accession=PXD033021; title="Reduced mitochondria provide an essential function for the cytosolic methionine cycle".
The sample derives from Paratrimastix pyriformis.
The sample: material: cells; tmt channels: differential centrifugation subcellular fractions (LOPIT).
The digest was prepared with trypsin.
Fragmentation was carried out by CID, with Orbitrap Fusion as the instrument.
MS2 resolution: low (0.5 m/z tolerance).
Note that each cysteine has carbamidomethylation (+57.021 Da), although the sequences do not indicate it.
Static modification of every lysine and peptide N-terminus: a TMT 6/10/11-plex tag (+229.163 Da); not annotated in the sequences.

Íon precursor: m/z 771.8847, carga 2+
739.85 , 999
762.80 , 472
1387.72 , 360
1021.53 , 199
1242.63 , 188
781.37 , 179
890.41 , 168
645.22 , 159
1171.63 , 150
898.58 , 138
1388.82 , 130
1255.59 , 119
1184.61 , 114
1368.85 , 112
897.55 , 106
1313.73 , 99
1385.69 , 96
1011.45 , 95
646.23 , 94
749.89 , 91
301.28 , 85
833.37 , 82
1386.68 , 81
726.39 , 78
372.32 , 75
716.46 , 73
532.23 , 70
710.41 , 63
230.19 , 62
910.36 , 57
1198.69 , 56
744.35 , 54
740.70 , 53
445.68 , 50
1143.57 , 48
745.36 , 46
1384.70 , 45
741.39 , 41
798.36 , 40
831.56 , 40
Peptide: AACTEAGMYALR - almost certain, 99%
Modified residues: only the fixed ones; Error: +1.0 ppm; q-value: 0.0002; Protein match: 26S proteasome regulatory subunit 8 (PAPYR_6865, A0ABQ8UED2); Organism: Paratrimastix pyriformis; Measured neutral mass: 1541.755 Da; Order taken from the database: none
Annotated peaks:
739.85 , 999 "unassigned"
762.80 , 472 "prec-H2O++"
1387.72 , 360 "unassigned"
1021.53 , 199 "b8+"
1242.63 , 188 "y11+"
781.37 , 179 "y7+"
890.41 , 168 "b7+"
645.22 , 159 "unassigned"
1171.63 , 150 "y10+"
898.58 , 138 "unassigned"
1388.82 , 130 "unassigned"
1255.59 , 119 "b10+"
1184.61 , 114 "b9+"
1368.85 , 112 "b11+"
897.55 , 106 "unassigned"
1313.73 , 99 "unassigned"
1385.69 , 96 "unassigned"
1011.45 , 95 "y9+"
646.23 , 94 "unassigned"
749.89 , 91 "unassigned"
301.28 , 85 "b1+"
833.37 , 82 "b6+"
1386.68 , 81 "unassigned"
726.39 , 78 "unassigned"
372.32 , 75 "b2+"
716.46 , 73 "unassigned"
532.23 , 70 "b3+"
710.41 , 63 "y6+"
230.19 , 62 "unassigned"
910.36 , 57 "y8+"
1198.69 , 56 "unassigned"
744.35 , 54 "b5-H2O+"
740.70 , 53 "unassigned"
445.68 , 50 "unassigned"
1143.57 , 48 "unassigned"
745.36 , 46 "unassigned"
1384.70 , 45 "unassigned"
741.39 , 41 "unassigned"
798.36 , 40 "unassigned"
831.56 , 40 "unassigned"